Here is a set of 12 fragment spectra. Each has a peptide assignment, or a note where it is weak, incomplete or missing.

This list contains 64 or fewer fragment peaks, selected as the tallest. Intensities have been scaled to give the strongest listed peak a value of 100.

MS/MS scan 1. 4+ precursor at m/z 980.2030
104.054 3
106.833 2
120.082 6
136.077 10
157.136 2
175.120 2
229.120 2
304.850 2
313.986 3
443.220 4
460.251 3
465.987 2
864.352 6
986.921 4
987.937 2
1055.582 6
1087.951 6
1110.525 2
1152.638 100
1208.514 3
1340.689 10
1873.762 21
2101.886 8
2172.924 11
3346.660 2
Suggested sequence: unidentified
Measured neutral mass: 3916.783 Da

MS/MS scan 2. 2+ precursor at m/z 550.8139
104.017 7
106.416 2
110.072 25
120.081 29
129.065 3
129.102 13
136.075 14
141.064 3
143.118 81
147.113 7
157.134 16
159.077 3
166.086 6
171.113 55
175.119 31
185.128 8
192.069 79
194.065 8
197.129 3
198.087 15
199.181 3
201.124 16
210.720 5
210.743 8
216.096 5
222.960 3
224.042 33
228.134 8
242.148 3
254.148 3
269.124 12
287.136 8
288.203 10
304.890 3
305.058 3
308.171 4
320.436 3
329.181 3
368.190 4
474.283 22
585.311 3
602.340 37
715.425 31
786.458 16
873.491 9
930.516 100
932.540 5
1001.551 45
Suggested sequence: VAGSAIQWLR
Certainty: near certain
Elemental formula: C50H81N15O13; Protein match: Glycerol kinase (glpK, P18157); Measured neutral mass: 1099.613 Da
Interpreted peaks:
mz,ion
129.065,int. AG
141.064,int. SA-H2O
143.118,a(2)
157.134,int. AI-CO
159.077,int. SA
171.113,b(2)
175.119,y(1)
185.128,int. AI
198.087,int. AGS-H2O
216.096,int. AGS
228.134,b(3)
242.148,int. IQ
287.136,int. AGSA
288.203,y(2)
329.181,int. GSAI
368.190,b(5)-H2O
474.283,y(3)
585.311,y(4)-NH3
602.340,y(4)
715.425,y(5)
786.458,y(6)
873.491,y(7)
930.516,y(8)
1001.551,y(9)

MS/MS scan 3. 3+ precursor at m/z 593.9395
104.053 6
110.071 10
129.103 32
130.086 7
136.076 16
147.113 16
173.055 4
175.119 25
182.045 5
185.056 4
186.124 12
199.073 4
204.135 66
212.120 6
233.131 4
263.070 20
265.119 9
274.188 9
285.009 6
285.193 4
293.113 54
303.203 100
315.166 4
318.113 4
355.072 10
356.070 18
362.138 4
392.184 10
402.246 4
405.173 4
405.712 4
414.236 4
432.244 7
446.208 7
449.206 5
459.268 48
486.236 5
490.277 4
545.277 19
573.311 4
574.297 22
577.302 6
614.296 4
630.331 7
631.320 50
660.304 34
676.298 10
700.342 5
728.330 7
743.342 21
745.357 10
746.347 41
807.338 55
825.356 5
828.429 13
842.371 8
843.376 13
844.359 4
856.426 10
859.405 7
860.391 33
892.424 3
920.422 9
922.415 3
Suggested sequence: KGEMVDM[Oxidation]INN[Deamidated]GNGEVR
Certainty: very likely
Elemental formula: C70H118N22O28S2; Protein match: Translational GTPase TypA (typA, A0AC62A2S1); Measured neutral mass: 1778.797 Da
Interpreted peaks:
mz,ion
104.053,imm M
175.119,y(1)
186.124,b(2)
274.188,y(2)
315.166,b(3)
318.113,int. GEM
362.138,int. VDM[Oxidation]
446.208,b(4)
545.277,b(5)
574.297,y(5)
614.296,y(6)-NH3
631.320,y(6)
660.304,b(6)
728.330,y(7)-H2O
743.342,b(7)-CH4SO
746.347,y(7)
807.338,b(7)
842.371,y(8)-H2O
856.426,b(8)-CH4SO
860.391,y(8)
892.424,a(8)
920.422,b(8)

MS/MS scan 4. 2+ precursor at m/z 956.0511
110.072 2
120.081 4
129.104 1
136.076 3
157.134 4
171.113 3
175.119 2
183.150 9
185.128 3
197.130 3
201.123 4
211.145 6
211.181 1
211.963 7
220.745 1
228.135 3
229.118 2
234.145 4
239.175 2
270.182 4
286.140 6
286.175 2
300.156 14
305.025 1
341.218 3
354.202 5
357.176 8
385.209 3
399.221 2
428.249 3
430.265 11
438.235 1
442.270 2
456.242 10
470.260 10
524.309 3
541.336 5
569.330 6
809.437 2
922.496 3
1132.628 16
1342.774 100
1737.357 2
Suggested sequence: ALDLGVPLPIITESVFAR
Certainty: very likely
Elemental formula: C89H147N21O25; Protein match: 6-phosphogluconate dehydrogenase, NADP(+)-dependent, decarboxylating (gndA, P80859); Measured neutral mass: 1910.088 Da
Interpreted peaks:
mz,ion
120.081,imm F
157.134,a(2)
171.113,int. LG
175.119,y(1)
183.150,int. PL-CO
185.128,b(2)
197.130,int. VP
201.123,int. LD-CO
211.145,int. PL
229.118,int. LD
270.182,int. LGV
286.140,int. DLG
300.156,b(3)
385.209,int. DLGV
399.221,int. LDLG
470.260,b(5)
541.336,a(6)
569.330,b(6)
922.496,y(8)
1132.628,y(10)
1342.774,y(12)

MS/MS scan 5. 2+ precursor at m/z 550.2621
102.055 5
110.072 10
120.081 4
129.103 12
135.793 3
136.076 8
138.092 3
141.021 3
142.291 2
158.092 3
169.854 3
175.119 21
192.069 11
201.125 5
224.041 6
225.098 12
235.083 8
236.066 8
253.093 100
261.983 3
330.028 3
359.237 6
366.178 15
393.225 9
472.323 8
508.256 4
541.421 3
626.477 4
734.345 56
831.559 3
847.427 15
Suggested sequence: DHLPEDAFR
Certainty: near certain
Elemental formula: C48H70N14O16; Protein match: ATP synthase subunit beta (atpD, P37809); Measured neutral mass: 1098.510 Da
Interpreted peaks:
mz,ion
102.055,imm E
110.072,imm H
120.081,imm F
158.092,y(1)-NH3
175.119,y(1)
225.098,a(2)
235.083,b(2)-H2O
253.093,b(2)
366.178,b(3)
393.225,y(3)
508.256,y(4)
734.345,y(6)
847.427,y(7)

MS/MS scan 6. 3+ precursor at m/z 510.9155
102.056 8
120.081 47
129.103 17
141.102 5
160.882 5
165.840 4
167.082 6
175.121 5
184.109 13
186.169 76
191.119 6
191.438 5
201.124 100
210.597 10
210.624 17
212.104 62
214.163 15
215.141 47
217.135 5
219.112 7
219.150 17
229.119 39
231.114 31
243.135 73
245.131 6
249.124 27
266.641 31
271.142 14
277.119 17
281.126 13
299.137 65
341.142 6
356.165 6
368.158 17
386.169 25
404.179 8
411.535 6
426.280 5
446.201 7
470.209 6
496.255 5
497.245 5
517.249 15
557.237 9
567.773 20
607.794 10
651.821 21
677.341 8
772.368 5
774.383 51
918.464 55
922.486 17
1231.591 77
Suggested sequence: DLAPTDLGENC[+71.0371]RR
Certainty: very likely
Protein match: Glutamine synthetase (glnA, P12425); Measured neutral mass: 1529.725 Da
Interpreted peaks:
mz,ion
102.056,imm E
175.121,y(1)
201.124,a(2)
229.119,b(2)
517.249,y(8)++
567.773,y(9)++
607.794,y(10)-NH3++
651.821,y(11)++
918.464,y(7)
1231.591,y(10)

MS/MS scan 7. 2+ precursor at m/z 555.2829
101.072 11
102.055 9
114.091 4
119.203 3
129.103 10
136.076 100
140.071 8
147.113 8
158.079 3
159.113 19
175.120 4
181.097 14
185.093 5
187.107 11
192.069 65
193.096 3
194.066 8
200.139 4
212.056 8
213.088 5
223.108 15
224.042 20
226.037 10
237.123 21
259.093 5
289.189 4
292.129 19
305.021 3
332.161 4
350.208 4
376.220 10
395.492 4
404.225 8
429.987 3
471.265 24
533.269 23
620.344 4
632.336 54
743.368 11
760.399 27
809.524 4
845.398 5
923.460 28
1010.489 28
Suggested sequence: VSYQVE[Methyl]NTR
Certainty: likely
Next best: VSYQVENTR[Methyl], long shot
These differ only in where the modification sits.
Measured neutral mass: 1108.551 Da
Interpreted peaks under the best match:
mz,ion
101.072,imm Q
136.076,imm Y
159.113,a(2)
175.120,y(1)
187.107,b(2)
292.129,int. YQ
332.161,b(3)-H2O
533.269,y(4)
632.336,y(5)
743.368,y(6)-NH3
760.399,y(6)
923.460,y(7)
1010.489,y(8)

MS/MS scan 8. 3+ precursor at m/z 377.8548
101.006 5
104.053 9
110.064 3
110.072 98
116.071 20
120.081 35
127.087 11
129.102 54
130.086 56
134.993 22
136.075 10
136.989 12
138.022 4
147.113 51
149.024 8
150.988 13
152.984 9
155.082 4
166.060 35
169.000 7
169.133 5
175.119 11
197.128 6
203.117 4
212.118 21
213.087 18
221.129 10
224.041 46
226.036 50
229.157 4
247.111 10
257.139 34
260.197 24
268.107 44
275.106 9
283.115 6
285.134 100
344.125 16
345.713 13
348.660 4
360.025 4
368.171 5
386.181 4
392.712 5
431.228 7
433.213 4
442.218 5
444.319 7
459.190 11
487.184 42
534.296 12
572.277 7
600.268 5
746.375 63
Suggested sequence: TFHPDME[Methyl]IK
Certainty: likely
Measured neutral mass: 1130.543 Da
Interpreted peaks:
mz,ion
104.053,imm M
110.072,imm H
120.081,imm F
129.102,y(1)-H2O
130.086,y(1)-NH3
147.113,y(1)
221.129,a(2)
260.197,y(2)
344.125,int. PDM
368.171,b(3)-H2O
386.181,b(3)
433.213,y(7)-H2O++
442.218,y(7)++
487.184,int. PDME[Methyl]
534.296,y(4)
600.268,int. PDME[Methyl]I
746.375,y(6)

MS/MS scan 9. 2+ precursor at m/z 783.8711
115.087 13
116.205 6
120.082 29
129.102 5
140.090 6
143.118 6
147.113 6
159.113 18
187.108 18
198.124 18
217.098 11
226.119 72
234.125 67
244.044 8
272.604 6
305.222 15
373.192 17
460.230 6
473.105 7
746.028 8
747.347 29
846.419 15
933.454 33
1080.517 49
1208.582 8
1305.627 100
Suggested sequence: NFPQFSVGETGPMR
Certainty: near certain
Elemental formula: C69H103N19O21S; Protein match: Polyribonucleotide nucleotidyltransferase (pnp, P50849); Measured neutral mass: 1565.728 Da
Interpreted peaks:
mz,ion
120.082,imm F
159.113,int. SV-CO
187.108,int. SV
198.124,int. PQ-CO
226.119,int. PQ
234.125,a(2)
460.230,y(4)
747.347,y(7)
846.419,y(8)
933.454,y(9)
1080.517,y(10)
1208.582,y(11)
1305.627,y(12)

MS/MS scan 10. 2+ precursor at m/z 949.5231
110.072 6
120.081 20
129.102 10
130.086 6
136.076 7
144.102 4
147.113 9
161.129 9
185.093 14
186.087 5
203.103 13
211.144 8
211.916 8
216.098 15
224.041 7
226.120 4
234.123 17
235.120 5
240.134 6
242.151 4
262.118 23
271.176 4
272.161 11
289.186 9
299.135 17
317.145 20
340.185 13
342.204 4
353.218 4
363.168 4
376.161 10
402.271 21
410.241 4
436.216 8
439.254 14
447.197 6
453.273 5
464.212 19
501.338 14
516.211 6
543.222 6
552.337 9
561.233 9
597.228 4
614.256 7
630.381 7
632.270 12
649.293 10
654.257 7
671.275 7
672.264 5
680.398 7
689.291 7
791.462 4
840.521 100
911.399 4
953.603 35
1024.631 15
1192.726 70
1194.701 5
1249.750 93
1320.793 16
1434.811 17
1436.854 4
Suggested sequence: not identified
Measured neutral mass: 1897.032 Da

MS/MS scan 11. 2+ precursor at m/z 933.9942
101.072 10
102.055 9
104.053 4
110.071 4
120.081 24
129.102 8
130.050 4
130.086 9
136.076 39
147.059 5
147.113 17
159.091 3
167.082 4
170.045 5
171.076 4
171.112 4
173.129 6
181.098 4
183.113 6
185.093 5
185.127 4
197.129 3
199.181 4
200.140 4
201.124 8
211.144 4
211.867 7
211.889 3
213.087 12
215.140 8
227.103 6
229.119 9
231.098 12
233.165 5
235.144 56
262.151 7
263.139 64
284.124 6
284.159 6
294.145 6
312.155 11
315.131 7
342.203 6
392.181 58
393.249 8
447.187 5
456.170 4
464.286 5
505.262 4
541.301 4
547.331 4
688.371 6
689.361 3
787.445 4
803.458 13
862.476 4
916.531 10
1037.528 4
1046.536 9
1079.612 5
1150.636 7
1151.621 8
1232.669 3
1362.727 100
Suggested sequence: YVELPDAYISVVE[Methyl]SLR
Certainty: long shot
Measured neutral mass: 1865.974 Da
Interpreted peaks:
mz,ion
102.055,imm E
136.076,imm Y
173.129,int. IS-CO
183.113,int. IS-H2O
185.093,int. PD-CO
201.124,int. IS
211.144,int. LP
213.087,int. PD
229.119,int. VE
231.098,int. E[Methyl]S
235.144,a(2)
263.139,b(2)
284.124,int. PDA
342.203,int. VEL
392.181,b(3)
447.187,int. PDAY
505.262,b(4)
803.458,y(7)
916.531,y(8)
1046.536,b(9)-H2O
1079.612,y(9)
1150.636,y(10)
1362.727,y(12)

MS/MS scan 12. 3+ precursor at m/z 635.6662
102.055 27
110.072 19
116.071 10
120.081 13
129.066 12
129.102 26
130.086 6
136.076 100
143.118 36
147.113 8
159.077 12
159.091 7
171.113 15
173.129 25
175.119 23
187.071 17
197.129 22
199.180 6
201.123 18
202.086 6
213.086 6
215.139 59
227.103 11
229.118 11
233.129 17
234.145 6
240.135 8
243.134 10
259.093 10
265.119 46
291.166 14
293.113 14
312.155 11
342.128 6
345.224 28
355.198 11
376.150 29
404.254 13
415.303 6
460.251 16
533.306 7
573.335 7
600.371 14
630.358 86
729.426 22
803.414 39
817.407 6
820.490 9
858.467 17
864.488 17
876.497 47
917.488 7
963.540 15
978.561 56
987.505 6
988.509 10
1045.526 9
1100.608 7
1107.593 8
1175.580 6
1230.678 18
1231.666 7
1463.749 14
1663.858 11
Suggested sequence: AVTM[Oxidation]RDLIEEVGLDAVR at M+2
Certainty: very likely
Elemental formula: C80H139N23O28S; Protein match: Arginine--tRNA ligase (argS, P46906); Measured neutral mass: 1903.977 Da (M+2 peak)
Interpreted peaks:
mz,ion
102.055,imm E
143.118,a(2)
171.113,b(2)
175.119,y(1)
345.224,y(3)
355.198,b(4)-CH4SO
460.251,y(4)
573.335,y(5)
630.358,y(6)
729.426,y(7)
803.414,b(7)
858.467,y(8)
987.505,y(9)
988.509,y(9) iso1
1045.526,b(9)

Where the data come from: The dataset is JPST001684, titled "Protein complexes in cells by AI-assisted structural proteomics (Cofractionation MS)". The sample analysed here came from Bacillus subtilis subsp. subtilis str. 168. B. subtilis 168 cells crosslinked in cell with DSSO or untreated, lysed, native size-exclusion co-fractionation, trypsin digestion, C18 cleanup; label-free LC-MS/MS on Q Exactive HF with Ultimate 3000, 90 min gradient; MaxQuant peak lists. Digestion was done with trypsin.